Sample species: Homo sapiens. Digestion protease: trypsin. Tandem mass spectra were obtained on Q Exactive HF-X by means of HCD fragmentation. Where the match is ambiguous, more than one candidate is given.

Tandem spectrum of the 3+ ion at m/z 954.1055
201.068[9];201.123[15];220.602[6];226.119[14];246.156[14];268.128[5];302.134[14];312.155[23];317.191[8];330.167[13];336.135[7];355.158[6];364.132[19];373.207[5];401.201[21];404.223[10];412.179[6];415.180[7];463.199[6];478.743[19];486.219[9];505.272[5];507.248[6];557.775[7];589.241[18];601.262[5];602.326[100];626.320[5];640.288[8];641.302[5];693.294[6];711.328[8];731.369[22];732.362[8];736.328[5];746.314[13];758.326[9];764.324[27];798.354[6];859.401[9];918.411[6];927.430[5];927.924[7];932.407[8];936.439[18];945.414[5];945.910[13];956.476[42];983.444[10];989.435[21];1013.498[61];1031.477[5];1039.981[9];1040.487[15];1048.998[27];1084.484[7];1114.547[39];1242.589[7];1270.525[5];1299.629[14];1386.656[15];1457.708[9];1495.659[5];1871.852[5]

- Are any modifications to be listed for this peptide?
  None.

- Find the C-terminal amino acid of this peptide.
  Alanine (A)

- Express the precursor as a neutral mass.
  2859.295 Da, calculated as (m/z − 1.00728) × 3.

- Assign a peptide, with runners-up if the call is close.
  VTEAPCYPGAPSTEASGQTGPQEPTSARA
Match confidence: almost certain
Could also be: -

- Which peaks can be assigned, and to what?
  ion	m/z
y_6	602.326
y_10	1013.498
y_9	956.476
y_11	1114.547
y_22 2+	1048.998
b_7	764.324
b_3-H2O	312.155
y_7	731.369
b_4	401.201
b_10	989.435
y_9 2+	478.743
PCY internal	364.132
PCYPGA internal	589.241
y_19 2+	936.439
y_14	1386.656
b_2	201.123
y_22-NH3 2+	1040.487
TEA internal	302.134
y_2	246.156
PQ internal	226.119
y_13	1299.629
b_3	330.167
b_7-H2O	746.314
y_4	404.223
PC internal	201.068
PSTEA internal	486.219
y_15	1457.708
y_22-H2O 2+	1039.981
PQEPTS internal	640.288
y_3	317.191
y_19-NH3 2+	927.924
y_12	1242.589
PSTE internal	415.180
y_11 2+	557.775
y_10 2+	507.248
PQE internal	355.158
GPQE internal	412.179
b_9	918.411
a_4	373.207
a_7	736.328
y_19-H2O 2+	927.430
y_19	1871.852
y_5	505.272
b_6	601.262
y_13-H2O 2+	641.302